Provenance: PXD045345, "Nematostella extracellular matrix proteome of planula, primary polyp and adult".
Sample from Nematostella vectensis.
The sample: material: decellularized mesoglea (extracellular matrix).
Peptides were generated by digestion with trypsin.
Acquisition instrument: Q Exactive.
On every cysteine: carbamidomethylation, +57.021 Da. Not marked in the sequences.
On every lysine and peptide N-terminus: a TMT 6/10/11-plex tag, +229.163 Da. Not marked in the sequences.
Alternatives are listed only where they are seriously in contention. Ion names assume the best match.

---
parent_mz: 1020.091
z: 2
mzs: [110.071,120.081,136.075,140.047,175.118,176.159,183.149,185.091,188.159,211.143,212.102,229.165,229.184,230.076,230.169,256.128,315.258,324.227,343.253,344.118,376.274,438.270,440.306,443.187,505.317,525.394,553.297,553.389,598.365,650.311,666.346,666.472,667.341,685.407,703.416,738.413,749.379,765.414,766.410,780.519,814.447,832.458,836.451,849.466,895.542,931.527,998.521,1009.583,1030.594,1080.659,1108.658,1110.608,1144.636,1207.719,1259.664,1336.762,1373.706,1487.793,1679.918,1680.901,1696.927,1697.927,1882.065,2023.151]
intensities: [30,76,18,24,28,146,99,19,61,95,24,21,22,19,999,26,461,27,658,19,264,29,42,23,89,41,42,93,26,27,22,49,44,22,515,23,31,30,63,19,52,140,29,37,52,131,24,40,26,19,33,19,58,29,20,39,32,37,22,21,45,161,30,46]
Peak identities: 376.27 [y1] | 505.32 [y2] | 703.42 [y4] | 832.46 [y5] | 931.53 [y6] | 1030.59 [y7] | 1144.64 [y8] | 1259.66 [y9] | 1373.71 [y10] | 1696.93 [y13] | 343.25 [b1] | 440.31 [b2] | 553.39 [b3] | 666.47 [b4] | 780.52 [b5] | 895.54 [b6] | 1009.58 [b7] | 1108.66 [b8] | 1207.72 [b9] | 1336.76 [b10] | 685.41 [y4-H2O] | 814.45 [y5-H2O] | 315.26 [a1] | 525.39 [a3] | 1080.66 [a8] | 183.15 [int. PI-CO] | 211.14 [int. PI] | 230.08 [int. ND] | 324.23 [int. PIL] | 344.12 [int. NDN] | 438.27 [int. PILN] | 443.19 [int. NDNV] | 553.30 [int. PILND] | 667.34 [int. PILNDN] | 230.17 [tag ion]
Best candidate: IPILNDNVVEPTEK - 0.99
Chemical formula: C86[13C]8H157N19[15N]2O28; Intensity explained: 79%; Bonds covered: 12 of 13; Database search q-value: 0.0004; Source protein: Calx-beta domain-containing protein (NEMVEDRAFT_v1g103824, A7S430); Measured neutral mass: 2038.167 Da